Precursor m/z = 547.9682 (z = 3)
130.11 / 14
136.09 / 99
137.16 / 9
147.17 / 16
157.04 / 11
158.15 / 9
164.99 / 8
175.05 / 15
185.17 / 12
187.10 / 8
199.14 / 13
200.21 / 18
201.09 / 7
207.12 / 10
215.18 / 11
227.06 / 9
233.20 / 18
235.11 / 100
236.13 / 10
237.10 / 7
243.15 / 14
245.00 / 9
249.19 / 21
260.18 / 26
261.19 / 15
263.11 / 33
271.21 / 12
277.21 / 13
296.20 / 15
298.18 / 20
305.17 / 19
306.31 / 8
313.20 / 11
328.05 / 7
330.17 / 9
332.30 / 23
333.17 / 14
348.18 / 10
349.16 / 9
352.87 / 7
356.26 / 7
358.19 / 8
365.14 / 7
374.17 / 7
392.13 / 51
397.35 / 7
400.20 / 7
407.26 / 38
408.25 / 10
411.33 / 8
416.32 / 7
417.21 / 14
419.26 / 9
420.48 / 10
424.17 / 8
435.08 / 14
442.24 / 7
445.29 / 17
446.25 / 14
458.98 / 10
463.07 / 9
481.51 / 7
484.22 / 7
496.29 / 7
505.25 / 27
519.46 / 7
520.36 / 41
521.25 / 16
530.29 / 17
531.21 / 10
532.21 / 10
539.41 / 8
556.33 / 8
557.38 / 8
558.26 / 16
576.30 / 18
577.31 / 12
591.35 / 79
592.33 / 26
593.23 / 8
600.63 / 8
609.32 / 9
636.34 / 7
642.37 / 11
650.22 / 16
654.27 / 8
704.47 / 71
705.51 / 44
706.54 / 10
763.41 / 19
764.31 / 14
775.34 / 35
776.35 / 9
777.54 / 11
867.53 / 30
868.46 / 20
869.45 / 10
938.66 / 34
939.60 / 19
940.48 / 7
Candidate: DFELAQAYLALFLK
How sure: firm, 99%
Mass error: +0.8 ppm
Matched intensity: 50%
Backbone bonds with an ion: 12 of 13
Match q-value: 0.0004
Measured neutral mass: 1640.883 Da
Assignments: y1-17 (130.11), immonium Y (136.09), y1 (147.17), a2 (235.11), y2-17 (243.15), y2 (260.18), b2 (263.11), b3-18 (374.17), b3 (392.13), y3 (407.26), y3 M+1 (408.25), b4 (505.25), y4 (520.36), y4 M+1 (521.25), b5-18 (558.26), b5 (576.30), y5 (591.35), y5 M+1 (592.33), y6 (704.47), b7 (775.34), b7 M+1 (776.35), y7 (867.53), y7 M+1 (868.46), y8 (938.66), y8 M+1 (939.60)

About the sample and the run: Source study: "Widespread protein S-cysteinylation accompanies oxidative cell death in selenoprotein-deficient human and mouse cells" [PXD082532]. Species listed for the study: Homo sapiens and Mus musculus. The sample: extract: in-gel tryptic digest. The protease here was trypsin. Note that the data were acquired on Orbitrap Fusion Lumos with HCD fragmentation. Fragment masses are of low resolution, good to about 0.5 m/z.